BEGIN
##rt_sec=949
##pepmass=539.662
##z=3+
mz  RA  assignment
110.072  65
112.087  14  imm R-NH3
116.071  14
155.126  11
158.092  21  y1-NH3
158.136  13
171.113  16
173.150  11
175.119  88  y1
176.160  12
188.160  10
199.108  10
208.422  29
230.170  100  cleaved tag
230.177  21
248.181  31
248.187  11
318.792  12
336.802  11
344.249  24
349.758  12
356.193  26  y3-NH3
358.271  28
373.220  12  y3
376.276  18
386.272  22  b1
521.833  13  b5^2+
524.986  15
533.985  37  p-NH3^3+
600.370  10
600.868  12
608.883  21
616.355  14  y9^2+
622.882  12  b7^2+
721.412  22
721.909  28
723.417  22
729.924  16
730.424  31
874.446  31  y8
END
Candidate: (+229.16)-RK(+229.16)PAMTTPTR (0.99)
Theoretical neutral mass: 1615.9598 Da
Intensity explained: 42%
Taxon: Homo sapiens
Order not shown by the fragments: P3-M5, P8-T9

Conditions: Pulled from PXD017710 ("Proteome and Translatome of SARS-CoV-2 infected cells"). Sample organism: Homo sapiens. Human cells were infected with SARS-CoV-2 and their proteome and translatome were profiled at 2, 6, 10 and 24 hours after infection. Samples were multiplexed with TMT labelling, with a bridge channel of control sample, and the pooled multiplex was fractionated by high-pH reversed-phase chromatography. Conditions of this sample: run type: fraction series; material: cells; fraction: 8. Proteolysis: trypsin. The fragmentation method was HCD, and the measurements were made on Q Exactive HF.